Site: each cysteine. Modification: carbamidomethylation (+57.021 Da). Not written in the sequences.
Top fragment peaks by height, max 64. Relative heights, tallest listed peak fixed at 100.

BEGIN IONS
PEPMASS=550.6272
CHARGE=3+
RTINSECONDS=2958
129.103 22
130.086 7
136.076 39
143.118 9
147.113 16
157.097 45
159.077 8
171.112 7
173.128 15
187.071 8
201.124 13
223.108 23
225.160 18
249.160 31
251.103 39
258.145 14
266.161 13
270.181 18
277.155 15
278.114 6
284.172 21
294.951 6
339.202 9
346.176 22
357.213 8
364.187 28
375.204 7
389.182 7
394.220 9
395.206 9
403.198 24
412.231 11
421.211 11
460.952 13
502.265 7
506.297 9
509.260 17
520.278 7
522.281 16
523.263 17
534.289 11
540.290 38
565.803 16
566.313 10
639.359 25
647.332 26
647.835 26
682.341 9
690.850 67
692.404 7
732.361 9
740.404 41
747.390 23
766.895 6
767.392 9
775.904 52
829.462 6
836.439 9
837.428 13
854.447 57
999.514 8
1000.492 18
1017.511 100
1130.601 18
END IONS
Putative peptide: VGLSYIYNTVQQHK
Reliability: 99%
Runners-up: none close
Modifications: none
Calculated monoisotopic mass: 1648.8573 Da
Mass error: +1.5 ppm
Order not fixed by the main ion series: none
Peak annotations: 129.103: a2; 130.086: y1-NH3; 136.076: Imm-Y; 143.118: int GL-CO; 147.113: y1; 157.097: b2; 171.112: int GL; 173.128: int LS-CO; 201.124: int LS; 223.108: int SY-CO; 249.160: int YI-CO; 251.103: int SY; 258.145: int GLS; 266.161: y2-H2O; 270.181: b3; 277.155: int YI; 278.114: int YN; 284.172: y2; 339.202: b4-H2O; 346.176: int LSY-H2O; 357.213: b4; 364.187: int LSY; 394.220: y3-H2O; 395.206: y3-NH3; 412.231: y3; 421.211: int GLSY; 502.265: b5-H2O; 509.260: y8 2+; 520.278: b5; 522.281: y4-H2O; 523.263: y4-NH3; 540.290: y4; 565.803: y9 2+; 639.359: y5; 647.332: y10 2+; 647.835: y10 2+ isotope; 682.341: y11-NH3 2+; 690.850: y11 2+; 740.404: y6; 747.390: y12 2+; 766.895: y13-H2O 2+; 767.392: y13-NH3 2+; 775.904: y13 2+; 836.439: y7-H2O; 837.428: y7-NH3; 854.447: y7; 1000.492: y8-NH3; 1017.511: y8; 1130.601: y9

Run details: The specimen is from Homo sapiens. Cleavage enzyme: trypsin. Acquired with HCD fragmentation.